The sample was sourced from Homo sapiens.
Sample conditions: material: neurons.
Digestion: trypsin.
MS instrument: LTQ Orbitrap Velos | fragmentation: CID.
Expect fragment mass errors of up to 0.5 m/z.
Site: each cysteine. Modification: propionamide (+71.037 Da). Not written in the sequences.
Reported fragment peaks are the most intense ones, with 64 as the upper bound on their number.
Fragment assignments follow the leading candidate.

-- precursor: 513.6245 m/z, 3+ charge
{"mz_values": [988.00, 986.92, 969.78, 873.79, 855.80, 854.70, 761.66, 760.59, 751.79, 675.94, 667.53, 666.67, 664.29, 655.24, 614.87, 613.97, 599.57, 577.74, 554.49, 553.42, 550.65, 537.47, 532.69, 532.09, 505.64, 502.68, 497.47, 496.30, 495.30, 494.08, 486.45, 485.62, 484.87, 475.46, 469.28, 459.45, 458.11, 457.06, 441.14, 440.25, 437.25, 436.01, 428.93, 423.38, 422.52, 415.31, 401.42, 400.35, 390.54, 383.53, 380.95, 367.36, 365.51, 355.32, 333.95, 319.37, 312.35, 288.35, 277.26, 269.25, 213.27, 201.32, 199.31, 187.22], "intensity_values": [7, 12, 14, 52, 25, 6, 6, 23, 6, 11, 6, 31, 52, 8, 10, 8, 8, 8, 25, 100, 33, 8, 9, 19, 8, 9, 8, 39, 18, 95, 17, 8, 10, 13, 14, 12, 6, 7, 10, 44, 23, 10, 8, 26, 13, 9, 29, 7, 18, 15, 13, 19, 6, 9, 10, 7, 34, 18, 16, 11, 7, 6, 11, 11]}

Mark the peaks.
213.27 b2 | 312.35 y3 | 333.95 y6^2+ | 380.95 b7^2+ | 390.54 y7^2+ | 423.38 y4-NH3 | 437.25 b8^2+ | 440.25 y4 | 441.14 y4 isotope | 459.45 b4-H2O | 494.08 b9^2+ | 532.09 y10^2+ | 550.65 b10^2+ | 553.42 y5 | 554.49 y5 isotope | 664.29 y12^2+ | 666.67 y6 | 667.53 y6 isotope | 760.59 b7 | 761.66 b7 isotope | 873.79 b8

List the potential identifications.
IVTYPGELLLQGVH
Conf.: 99%
Competing matches: none

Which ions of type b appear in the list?
b2, b7, b8, b9 and b10.

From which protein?
Costars family protein ABRACL (ABRACL, Q9P1F3), residues 58 to 71.

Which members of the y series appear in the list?
y3, y4, y5, y6, y7, y10 and y12.